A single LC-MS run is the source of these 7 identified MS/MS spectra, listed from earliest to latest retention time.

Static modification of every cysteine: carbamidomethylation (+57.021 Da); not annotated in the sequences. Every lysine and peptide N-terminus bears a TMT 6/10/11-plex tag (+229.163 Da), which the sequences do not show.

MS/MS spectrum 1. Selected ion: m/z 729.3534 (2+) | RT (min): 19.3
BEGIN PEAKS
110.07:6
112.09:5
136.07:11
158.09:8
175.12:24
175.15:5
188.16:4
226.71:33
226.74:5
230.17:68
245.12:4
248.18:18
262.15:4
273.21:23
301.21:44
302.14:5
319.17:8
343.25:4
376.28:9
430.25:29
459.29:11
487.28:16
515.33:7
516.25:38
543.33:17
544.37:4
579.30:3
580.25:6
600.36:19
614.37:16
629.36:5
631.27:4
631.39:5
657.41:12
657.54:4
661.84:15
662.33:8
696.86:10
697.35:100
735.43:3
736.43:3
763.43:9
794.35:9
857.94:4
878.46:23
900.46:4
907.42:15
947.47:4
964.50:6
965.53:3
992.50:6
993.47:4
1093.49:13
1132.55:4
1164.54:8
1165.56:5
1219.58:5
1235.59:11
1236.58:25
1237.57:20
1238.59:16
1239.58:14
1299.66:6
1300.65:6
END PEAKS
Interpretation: AWLYDNM[+15.9949]GSR
How sure: 99%
Precursor neutral mass: 1456.692 Da; Residues the ladder does not order: none
Ions assigned:
BEGIN PEAKS
110.07:6 (none)
112.09:5 (Imm-R-NH3)
136.07:11 (Imm-Y)
158.09:8 (y1-NH3)
175.12:24 (y1)
175.15:5 (none)
188.16:4 (none)
226.71:33 (none)
226.74:5 (none)
230.17:68 (tag ion)
245.12:4 (y2-NH3)
248.18:18 (none)
262.15:4 (y2)
273.21:23 (a1)
301.21:44 (b1)
302.14:5 (y3-NH3)
319.17:8 (y3)
343.25:4 (none)
376.28:9 (none)
430.25:29 (none)
459.29:11 (a2)
487.28:16 (b2)
515.33:7 (none)
516.25:38 (y5-CH4SO)
543.33:17 (none)
544.37:4 (none)
579.30:3 (none)
580.25:6 (y5)
600.36:19 (b3)
614.37:16 (none)
629.36:5 (none)
631.27:4 (y6-CH4SO)
631.39:5 (none)
657.41:12 (none)
657.54:4 (none)
661.84:15 (none)
662.33:8 (none)
696.86:10 (none)
697.35:100 (p-CH4SO++)
735.43:3 (a4)
736.43:3 (none)
763.43:9 (b4)
794.35:9 (y7-CH4SO)
857.94:4 (none)
878.46:23 (b5)
900.46:4 (none)
907.42:15 (y8-CH4SO)
947.47:4 (none)
964.50:6 (a6)
965.53:3 (none)
992.50:6 (b6)
993.47:4 (none)
1093.49:13 (y9-CH4SO)
1132.55:4 (b8-CH4SO)
1164.54:8 (none)
1165.56:5 (none)
1219.58:5 (b9-CH4SO)
1235.59:11 (none)
1236.58:25 (none)
1237.57:20 (none)
1238.59:16 (none)
1239.58:14 (none)
1299.66:6 (none)
1300.65:6 (none)
END PEAKS

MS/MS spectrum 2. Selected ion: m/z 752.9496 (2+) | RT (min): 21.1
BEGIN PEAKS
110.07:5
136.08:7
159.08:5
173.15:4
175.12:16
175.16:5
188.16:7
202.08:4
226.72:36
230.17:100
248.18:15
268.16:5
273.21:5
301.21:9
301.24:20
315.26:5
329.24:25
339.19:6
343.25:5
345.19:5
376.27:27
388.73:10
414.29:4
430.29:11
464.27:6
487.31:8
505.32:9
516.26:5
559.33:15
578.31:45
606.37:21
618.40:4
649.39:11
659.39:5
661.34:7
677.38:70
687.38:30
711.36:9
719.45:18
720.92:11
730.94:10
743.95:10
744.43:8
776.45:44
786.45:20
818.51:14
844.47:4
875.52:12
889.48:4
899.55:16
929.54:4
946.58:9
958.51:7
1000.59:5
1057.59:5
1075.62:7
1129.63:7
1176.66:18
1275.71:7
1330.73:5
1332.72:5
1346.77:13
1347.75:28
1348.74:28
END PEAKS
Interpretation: VTEQVLTEK
How sure: 99%
Precursor neutral mass: 1503.885 Da; Residues the ladder does not order: none
Ions assigned:
BEGIN PEAKS
110.07:5 (none)
136.08:7 (none)
159.08:5 (none)
173.15:4 (none)
175.12:16 (none)
175.16:5 (none)
188.16:7 (none)
202.08:4 (none)
226.72:36 (none)
230.17:100 (tag ion)
248.18:15 (none)
268.16:5 (none)
273.21:5 (none)
301.21:9 (none)
301.24:20 (a1)
315.26:5 (none)
329.24:25 (b1)
339.19:6 (none)
343.25:5 (none)
345.19:5 (none)
376.27:27 (y1)
388.73:10 (none)
414.29:4 (none)
430.29:11 (b2)
464.27:6 (none)
487.31:8 (y2-H2O)
505.32:9 (y2)
516.26:5 (none)
559.33:15 (b3)
578.31:45 (none)
606.37:21 (y3)
618.40:4 (none)
649.39:11 (none)
659.39:5 (a4)
661.34:7 (none)
677.38:70 (none)
687.38:30 (b4)
711.36:9 (none)
719.45:18 (y4)
720.92:11 (none)
730.94:10 (none)
743.95:10 (p-H2O++)
744.43:8 (p-NH3++)
776.45:44 (none)
786.45:20 (b5)
818.51:14 (y5)
844.47:4 (none)
875.52:12 (none)
889.48:4 (none)
899.55:16 (b6)
929.54:4 (y6-NH3)
946.58:9 (y6)
958.51:7 (none)
1000.59:5 (b7)
1057.59:5 (y7-H2O)
1075.62:7 (y7)
1129.63:7 (b8)
1176.66:18 (y8)
1275.71:7 (none)
1330.73:5 (none)
1332.72:5 (none)
1346.77:13 (none)
1347.75:28 (none)
1348.74:28 (none)
END PEAKS

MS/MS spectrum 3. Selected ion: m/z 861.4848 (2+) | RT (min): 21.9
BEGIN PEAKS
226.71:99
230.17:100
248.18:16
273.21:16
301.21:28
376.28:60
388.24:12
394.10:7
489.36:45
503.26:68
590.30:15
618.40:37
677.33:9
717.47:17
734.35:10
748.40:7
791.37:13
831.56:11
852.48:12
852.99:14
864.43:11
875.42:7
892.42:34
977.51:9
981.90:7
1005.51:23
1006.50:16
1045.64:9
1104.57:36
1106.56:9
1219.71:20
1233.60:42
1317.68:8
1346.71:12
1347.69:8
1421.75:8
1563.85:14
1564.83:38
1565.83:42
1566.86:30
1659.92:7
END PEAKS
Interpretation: ASDSSGGTLVEIK
How sure: 99%
Precursor neutral mass: 1720.955 Da; Residues the ladder does not order: none
Ions assigned:
BEGIN PEAKS
226.71:99 (none)
230.17:100 (tag ion)
248.18:16 (none)
273.21:16 (a1)
301.21:28 (b1)
376.28:60 (y1)
388.24:12 (b2)
394.10:7 (none)
489.36:45 (y2)
503.26:68 (b3)
590.30:15 (b4)
618.40:37 (y3)
677.33:9 (b5)
717.47:17 (y4)
734.35:10 (b6)
748.40:7 (none)
791.37:13 (b7)
831.56:11 (none)
852.48:12 (p-H2O++)
852.99:14 (p-NH3++)
864.43:11 (a8)
875.42:7 (none)
892.42:34 (b8)
977.51:9 (a9)
981.90:7 (none)
1005.51:23 (b9)
1006.50:16 (b9 M+1)
1045.64:9 (y8)
1104.57:36 (b10)
1106.56:9 (none)
1219.71:20 (y10)
1233.60:42 (b11)
1317.68:8 (none)
1346.71:12 (b12)
1347.69:8 (b12 M+1)
1421.75:8 (y12)
1563.85:14 (none)
1564.83:38 (none)
1565.83:42 (none)
1566.86:30 (none)
1659.92:7 (none)
END PEAKS

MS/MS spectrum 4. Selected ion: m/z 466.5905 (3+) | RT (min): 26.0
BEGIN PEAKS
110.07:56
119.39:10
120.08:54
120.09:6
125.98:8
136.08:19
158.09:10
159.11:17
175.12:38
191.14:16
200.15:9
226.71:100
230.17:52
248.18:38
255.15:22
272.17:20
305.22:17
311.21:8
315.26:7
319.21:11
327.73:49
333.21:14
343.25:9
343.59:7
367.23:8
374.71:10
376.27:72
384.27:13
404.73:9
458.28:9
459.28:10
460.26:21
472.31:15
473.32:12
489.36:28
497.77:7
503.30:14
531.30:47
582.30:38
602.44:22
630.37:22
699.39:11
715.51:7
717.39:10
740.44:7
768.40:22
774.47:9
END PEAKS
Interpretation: ETAVSVFYPR
How sure: 99%
Precursor neutral mass: 1396.750 Da; Residues the ladder does not order: E1-T2, F7-Y8
Ions assigned:
BEGIN PEAKS
110.07:56 (none)
119.39:10 (none)
120.08:54 (Imm-F)
120.09:6 (none)
125.98:8 (none)
136.08:19 (Imm-Y)
158.09:10 (y1-NH3)
159.11:17 (none)
175.12:38 (y1)
191.14:16 (none)
200.15:9 (none)
226.71:100 (none)
230.17:52 (tag ion)
248.18:38 (none)
255.15:22 (y2-NH3)
272.17:20 (y2)
305.22:17 (none)
311.21:8 (none)
315.26:7 (none)
319.21:11 (none)
327.73:49 (none)
333.21:14 (none)
343.25:9 (none)
343.59:7 (none)
367.23:8 (none)
374.71:10 (none)
376.27:72 (none)
384.27:13 (none)
404.73:9 (none)
458.28:9 (none)
459.28:10 (none)
460.26:21 (b2)
472.31:15 (none)
473.32:12 (none)
489.36:28 (none)
497.77:7 (none)
503.30:14 (a3)
531.30:47 (b3)
582.30:38 (y4)
602.44:22 (none)
630.37:22 (b4)
699.39:11 (b5-H2O)
715.51:7 (none)
717.39:10 (b5)
740.44:7 (none)
768.40:22 (y6)
774.47:9 (none)
END PEAKS

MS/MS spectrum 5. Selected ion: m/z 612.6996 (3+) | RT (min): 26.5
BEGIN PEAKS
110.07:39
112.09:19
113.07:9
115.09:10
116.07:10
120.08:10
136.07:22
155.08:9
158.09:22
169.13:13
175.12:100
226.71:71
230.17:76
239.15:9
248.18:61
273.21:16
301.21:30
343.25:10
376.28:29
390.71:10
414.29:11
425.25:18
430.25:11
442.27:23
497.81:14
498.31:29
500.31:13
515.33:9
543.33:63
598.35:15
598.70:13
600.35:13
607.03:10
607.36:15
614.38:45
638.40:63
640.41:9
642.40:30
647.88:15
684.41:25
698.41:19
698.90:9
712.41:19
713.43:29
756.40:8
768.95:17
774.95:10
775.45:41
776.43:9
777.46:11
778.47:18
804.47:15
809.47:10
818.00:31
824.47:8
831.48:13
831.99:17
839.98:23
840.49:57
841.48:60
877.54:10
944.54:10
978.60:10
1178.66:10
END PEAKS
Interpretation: AIEVAETVRPVPGLR
How sure: 99%
Precursor neutral mass: 1835.077 Da; Residues the ladder does not order: T7-R9, P10-V11, P12-G13
Ions assigned:
BEGIN PEAKS
110.07:39 (none)
112.09:19 (Imm-R-NH3)
113.07:9 (none)
115.09:10 (none)
116.07:10 (none)
120.08:10 (none)
136.07:22 (none)
155.08:9 (none)
158.09:22 (y1-NH3)
169.13:13 (none)
175.12:100 (y1)
226.71:71 (none)
230.17:76 (tag ion)
239.15:9 (none)
248.18:61 (none)
273.21:16 (a1)
301.21:30 (b1)
343.25:10 (none)
376.28:29 (none)
390.71:10 (none)
414.29:11 (b2)
425.25:18 (y4-NH3)
430.25:11 (none)
442.27:23 (y4)
497.81:14 (y9++)
498.31:29 (none)
500.31:13 (none)
515.33:9 (a3)
543.33:63 (b3)
598.35:15 (none)
598.70:13 (none)
600.35:13 (none)
607.03:10 (p-NH3+++)
607.36:15 (p-NH3+++ M+1)
614.38:45 (none)
638.40:63 (y6)
640.41:9 (none)
642.40:30 (b4)
647.88:15 (none)
684.41:25 (none)
698.41:19 (none)
698.90:9 (none)
712.41:19 (none)
713.43:29 (b5)
756.40:8 (none)
768.95:17 (none)
774.95:10 (b13++)
775.45:41 (none)
776.43:9 (none)
777.46:11 (y7-NH3)
778.47:18 (none)
804.47:15 (none)
809.47:10 (none)
818.00:31 (none)
824.47:8 (b6-H2O)
831.48:13 (b14++)
831.99:17 (b14++ M+1)
839.98:23 (none)
840.49:57 (none)
841.48:60 (none)
877.54:10 (none)
944.54:10 (none)
978.60:10 (none)
1178.66:10 (none)
END PEAKS

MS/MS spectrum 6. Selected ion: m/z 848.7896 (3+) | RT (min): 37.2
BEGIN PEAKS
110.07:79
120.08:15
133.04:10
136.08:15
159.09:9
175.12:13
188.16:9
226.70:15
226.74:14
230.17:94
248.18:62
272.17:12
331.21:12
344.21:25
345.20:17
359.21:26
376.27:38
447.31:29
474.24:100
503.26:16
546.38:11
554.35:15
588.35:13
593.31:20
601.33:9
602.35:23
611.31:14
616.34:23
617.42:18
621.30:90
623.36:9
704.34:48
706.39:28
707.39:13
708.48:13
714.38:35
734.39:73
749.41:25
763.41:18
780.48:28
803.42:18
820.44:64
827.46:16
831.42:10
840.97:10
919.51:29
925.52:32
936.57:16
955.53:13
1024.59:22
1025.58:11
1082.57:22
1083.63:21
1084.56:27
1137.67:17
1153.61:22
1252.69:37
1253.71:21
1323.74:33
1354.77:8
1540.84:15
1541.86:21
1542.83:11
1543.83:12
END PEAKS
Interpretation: NPLCIQEHADIVGCPIILPR
How sure: 99%
Precursor neutral mass: 2543.347 Da; Residues the ladder does not order: P2-L3, G13-C14, P15-L18
Ions assigned:
BEGIN PEAKS
110.07:79 (Imm-H)
120.08:15 (none)
133.04:10 (Imm-C(cam))
136.08:15 (none)
159.09:9 (none)
175.12:13 (y1)
188.16:9 (none)
226.70:15 (none)
226.74:14 (none)
230.17:94 (tag ion)
248.18:62 (none)
272.17:12 (y2)
331.21:12 (none)
344.21:25 (b1)
345.20:17 (none)
359.21:26 (none)
376.27:38 (none)
447.31:29 (none)
474.24:100 (none)
503.26:16 (none)
546.38:11 (none)
554.35:15 (b3)
588.35:13 (none)
593.31:20 (none)
601.33:9 (none)
602.35:23 (none)
611.31:14 (b8++)
616.34:23 (none)
617.42:18 (none)
621.30:90 (none)
623.36:9 (none)
704.34:48 (b10++)
706.39:28 (none)
707.39:13 (none)
708.48:13 (y6)
714.38:35 (b4)
734.39:73 (y19+++)
749.41:25 (none)
763.41:18 (none)
780.48:28 (none)
803.42:18 (none)
820.44:64 (none)
827.46:16 (b5)
831.42:10 (none)
840.97:10 (none)
919.51:29 (none)
925.52:32 (y8)
936.57:16 (none)
955.53:13 (b6)
1024.59:22 (y9)
1025.58:11 (y9 M+1)
1082.57:22 (none)
1083.63:21 (none)
1084.56:27 (b7)
1137.67:17 (y10)
1153.61:22 (none)
1252.69:37 (y11)
1253.71:21 (y11 M+1)
1323.74:33 (y12)
1354.77:8 (none)
1540.84:15 (none)
1541.86:21 (none)
1542.83:11 (none)
1543.83:12 (none)
END PEAKS

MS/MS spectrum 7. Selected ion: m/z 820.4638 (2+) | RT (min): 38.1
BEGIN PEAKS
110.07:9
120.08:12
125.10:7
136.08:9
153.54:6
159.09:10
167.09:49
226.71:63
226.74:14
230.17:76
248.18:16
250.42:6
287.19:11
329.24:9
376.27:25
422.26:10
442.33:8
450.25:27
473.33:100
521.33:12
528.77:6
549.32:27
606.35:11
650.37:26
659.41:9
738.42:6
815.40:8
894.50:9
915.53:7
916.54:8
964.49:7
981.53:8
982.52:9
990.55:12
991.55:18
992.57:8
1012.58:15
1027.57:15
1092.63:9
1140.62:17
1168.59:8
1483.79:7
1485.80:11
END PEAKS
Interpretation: GYVTPFSWPK
How sure: 99%
Precursor neutral mass: 1638.913 Da; Residues the ladder does not order: P5-F6
Ions assigned:
BEGIN PEAKS
110.07:9 (none)
120.08:12 (Imm-F)
125.10:7 (none)
136.08:9 (Imm-Y)
153.54:6 (none)
159.09:10 (Imm-W)
167.09:49 (none)
226.71:63 (none)
226.74:14 (none)
230.17:76 (tag ion)
248.18:16 (none)
250.42:6 (none)
287.19:11 (b1)
329.24:9 (none)
376.27:25 (y1)
422.26:10 (a2)
442.33:8 (none)
450.25:27 (b2)
473.33:100 (y2)
521.33:12 (a3)
528.77:6 (none)
549.32:27 (b3)
606.35:11 (none)
650.37:26 (b4)
659.41:9 (y3)
738.42:6 (none)
815.40:8 (none)
894.50:9 (b6)
915.53:7 (none)
916.54:8 (none)
964.49:7 (none)
981.53:8 (b7)
982.52:9 (b7 M+1)
990.55:12 (y6)
991.55:18 (none)
992.57:8 (none)
1012.58:15 (none)
1027.57:15 (none)
1092.63:9 (none)
1140.62:17 (none)
1168.59:8 (none)
1483.79:7 (none)
1485.80:11 (none)
END PEAKS

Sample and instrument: Material from Arabidopsis thaliana was analysed. Sample conditions: material: whole seedlings. enzyme=trypsin. Data were collected with HCD fragmentation on Q Exactive.